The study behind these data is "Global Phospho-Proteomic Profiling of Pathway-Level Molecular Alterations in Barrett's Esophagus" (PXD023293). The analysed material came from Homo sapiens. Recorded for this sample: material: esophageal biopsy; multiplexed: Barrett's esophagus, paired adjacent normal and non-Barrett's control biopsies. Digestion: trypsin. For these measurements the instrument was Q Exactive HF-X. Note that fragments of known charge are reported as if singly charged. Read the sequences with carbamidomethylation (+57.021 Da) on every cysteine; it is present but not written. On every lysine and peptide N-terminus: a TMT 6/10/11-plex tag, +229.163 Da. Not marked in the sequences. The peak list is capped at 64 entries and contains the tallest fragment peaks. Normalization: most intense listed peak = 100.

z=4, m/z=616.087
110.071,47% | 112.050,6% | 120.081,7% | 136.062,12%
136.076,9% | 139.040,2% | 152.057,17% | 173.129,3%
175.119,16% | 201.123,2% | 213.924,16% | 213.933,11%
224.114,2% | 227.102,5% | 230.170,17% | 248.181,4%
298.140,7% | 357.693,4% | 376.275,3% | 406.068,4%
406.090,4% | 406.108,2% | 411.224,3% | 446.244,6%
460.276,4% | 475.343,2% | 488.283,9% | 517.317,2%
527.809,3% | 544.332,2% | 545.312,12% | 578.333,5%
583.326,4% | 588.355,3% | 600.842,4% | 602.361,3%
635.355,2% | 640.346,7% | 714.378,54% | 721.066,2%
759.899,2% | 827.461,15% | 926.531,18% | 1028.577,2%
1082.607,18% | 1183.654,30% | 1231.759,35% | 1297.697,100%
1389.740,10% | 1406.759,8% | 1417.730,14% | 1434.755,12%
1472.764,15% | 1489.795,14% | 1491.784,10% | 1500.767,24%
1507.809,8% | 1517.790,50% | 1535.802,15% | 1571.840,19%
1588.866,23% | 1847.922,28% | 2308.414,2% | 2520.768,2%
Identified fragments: immonium H at 110.071 | immonium Y at 136.076 | TV-CO internal at 173.129 | y1 at 175.119 | TV internal at 201.123 | PE internal at 227.102 | intact tag at 230.170 | PEA internal at 298.140 | y6++ at 357.693 | LPEA internal at 411.224 | b4++ at 460.276 | y4 at 488.283 | b11+++ at 583.326 | b7-H2O++ at 640.346 | y6 at 714.378 | b9-NH3++ at 759.899 | y7 at 827.461 | y8 at 926.531 | b5 at 1082.607 | b6 at 1183.654 | b7 at 1297.697 | a8 at 1406.759 | b8-NH3 at 1417.730 | b8 at 1434.755 | a9 at 1507.809 | b9-H2O at 1517.790 | b9 at 1535.802
Call: KTCAYTNHTVLPEALER, 99%
Mods: only the fixed ones
Molecular formula: C102[13C]8H179N27[15N]2O32S
Neutral mass: 2460.319 Da